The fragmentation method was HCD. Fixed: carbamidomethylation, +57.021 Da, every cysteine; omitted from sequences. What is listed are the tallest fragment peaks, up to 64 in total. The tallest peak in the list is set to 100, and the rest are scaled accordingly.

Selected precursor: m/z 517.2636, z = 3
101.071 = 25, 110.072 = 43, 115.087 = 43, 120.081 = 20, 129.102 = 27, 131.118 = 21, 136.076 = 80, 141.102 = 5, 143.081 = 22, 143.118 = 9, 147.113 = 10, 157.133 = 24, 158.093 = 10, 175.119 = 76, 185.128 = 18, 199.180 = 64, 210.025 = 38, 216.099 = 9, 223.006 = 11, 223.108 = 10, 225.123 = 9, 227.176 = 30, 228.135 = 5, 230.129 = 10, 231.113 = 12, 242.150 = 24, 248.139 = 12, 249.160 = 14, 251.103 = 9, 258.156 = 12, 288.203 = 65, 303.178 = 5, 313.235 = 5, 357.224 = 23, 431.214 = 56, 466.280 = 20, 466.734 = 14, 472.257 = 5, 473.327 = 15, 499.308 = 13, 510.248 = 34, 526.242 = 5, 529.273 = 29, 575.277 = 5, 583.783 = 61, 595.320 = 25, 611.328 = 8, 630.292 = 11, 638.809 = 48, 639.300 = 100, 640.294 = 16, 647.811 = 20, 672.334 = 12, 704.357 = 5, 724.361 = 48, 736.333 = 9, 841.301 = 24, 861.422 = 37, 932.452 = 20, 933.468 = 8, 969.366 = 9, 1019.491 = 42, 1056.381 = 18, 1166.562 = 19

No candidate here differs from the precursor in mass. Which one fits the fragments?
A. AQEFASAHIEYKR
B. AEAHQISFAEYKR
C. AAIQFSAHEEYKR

C (AAIQFSAHEEYKR). Count of matched b and y ions: 4 for A, 3 for B and 15 for C.

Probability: 99%
Annotation: {"175.119": "y1", "466.280": "y3", "595.320": "y4", "724.361": "y5", "861.422": "y6", "431.214": "y6^2+", "932.452": "y7", "466.734": "y7^2+", "1019.491": "y8", "510.248": "y8^2+", "1166.562": "y9", "583.783": "y9^2+", "647.811": "y10^2+", "704.357": "y11^2+", "143.081": "b2", "158.093": "y1-NH3", "638.809": "y10-H2O^2+", "639.300": "y10-NH3^2+", "672.334": "b7-NH3", "115.087": "a2", "157.133": "AI-CO internal", "185.128": "AI internal", "242.150": "IQ internal", "101.071": "imm Q", "110.072": "imm H", "120.081": "imm F", "136.076": "imm Y"}